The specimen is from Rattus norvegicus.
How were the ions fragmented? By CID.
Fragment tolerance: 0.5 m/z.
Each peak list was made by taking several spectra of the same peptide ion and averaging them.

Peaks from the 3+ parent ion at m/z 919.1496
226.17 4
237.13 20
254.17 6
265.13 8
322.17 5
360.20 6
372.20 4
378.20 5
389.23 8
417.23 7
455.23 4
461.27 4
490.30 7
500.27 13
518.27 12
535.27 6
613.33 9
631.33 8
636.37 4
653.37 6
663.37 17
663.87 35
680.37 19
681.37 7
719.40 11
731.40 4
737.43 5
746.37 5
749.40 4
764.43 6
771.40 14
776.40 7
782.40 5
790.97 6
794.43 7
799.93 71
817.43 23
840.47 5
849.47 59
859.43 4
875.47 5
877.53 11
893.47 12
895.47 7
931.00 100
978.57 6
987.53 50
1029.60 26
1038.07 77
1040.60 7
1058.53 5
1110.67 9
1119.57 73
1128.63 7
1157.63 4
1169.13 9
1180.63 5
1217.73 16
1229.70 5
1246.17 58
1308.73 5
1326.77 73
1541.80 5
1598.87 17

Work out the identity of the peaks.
{"237.13": "a2", "265.13": "b2", "322.17": "b3", "490.30": "a5", "500.27": "b5-H2O", "518.27": "b5", "663.37": "b6-H2O or y6-NH3", "663.87": "y12++", "680.37": "y6", "681.37": "b6", "771.40": "y14++", "782.40": "b7", "790.97": "y15-H2O++", "799.93": "y15++", "817.43": "y7", "840.47": "y16-H2O++", "849.47": "y16++", "877.53": "b8-H2O", "895.47": "b8", "931.00": "y17++", "978.57": "y18-H2O++", "987.53": "y18++", "1029.60": "y9", "1038.07": "y19++", "1040.60": "b9-H2O", "1058.53": "b9", "1110.67": "y10-H2O or y20-H2O++", "1119.57": "y20++", "1128.63": "y10", "1157.63": "b10", "1169.13": "y21++", "1217.73": "y22++", "1229.70": "y11", "1246.17": "y23++", "1308.73": "y12-H2O", "1326.77": "y12", "1541.80": "y14", "1598.87": "y15"}

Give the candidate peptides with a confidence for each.
TYGPVYTLYVGSQPTVVLHGYEALK (0.99)

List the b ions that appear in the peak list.
b2, b3, b5, b6, b7, b8, b9 and b10.